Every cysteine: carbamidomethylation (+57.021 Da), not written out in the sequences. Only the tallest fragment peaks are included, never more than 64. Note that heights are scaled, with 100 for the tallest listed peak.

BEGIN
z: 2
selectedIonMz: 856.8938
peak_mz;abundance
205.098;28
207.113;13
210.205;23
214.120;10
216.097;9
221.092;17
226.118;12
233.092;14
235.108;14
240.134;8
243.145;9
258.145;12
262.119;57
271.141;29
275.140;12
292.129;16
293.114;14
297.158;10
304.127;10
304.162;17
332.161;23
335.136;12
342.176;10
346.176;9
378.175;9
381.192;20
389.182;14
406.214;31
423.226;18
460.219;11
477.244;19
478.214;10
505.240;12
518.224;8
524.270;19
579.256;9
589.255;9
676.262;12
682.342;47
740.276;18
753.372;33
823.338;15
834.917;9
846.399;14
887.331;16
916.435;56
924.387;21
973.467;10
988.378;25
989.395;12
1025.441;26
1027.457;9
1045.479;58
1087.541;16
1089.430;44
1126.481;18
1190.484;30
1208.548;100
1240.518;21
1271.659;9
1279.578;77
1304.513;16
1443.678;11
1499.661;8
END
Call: GGVGYAYEYAGTTFEK
Assignment confidence: 0.99
Modifications: none
Elemental formula: C79H109N17O26
Calculated monoisotopic mass: 1711.7730 Da
Precursor mass error: +0.0 ppm
Matched intensity: 41%
Bond coverage: 10 of 15
Precursor neutral mass: 1711.773 Da
Annotation: 214.12 (b3), 243.15 (a4), 258.15 (y2-H2O), 271.14 (b4), 292.13 (GYA internal), 423.23 (y3), 477.24 (a6), 505.24 (b6), 524.27 (y4), 682.34 (y6), 753.37 (y7), 916.44 (y8), 1027.46 (y9-H2O), 1045.48 (y9), 1208.55 (y10), 1279.58 (y11), 1499.66 (y13)

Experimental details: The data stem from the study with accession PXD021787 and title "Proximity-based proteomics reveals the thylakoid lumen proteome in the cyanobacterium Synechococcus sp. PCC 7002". Species in the dataset: Synechococcus sp. and Picosynechococcus sp. PCC 7002. The protease used was trypsin. The mass spectrometer used for acquisition was Q Exactive HF-X. Fragments with a clear isotope pattern were recalculated as singly charged ions.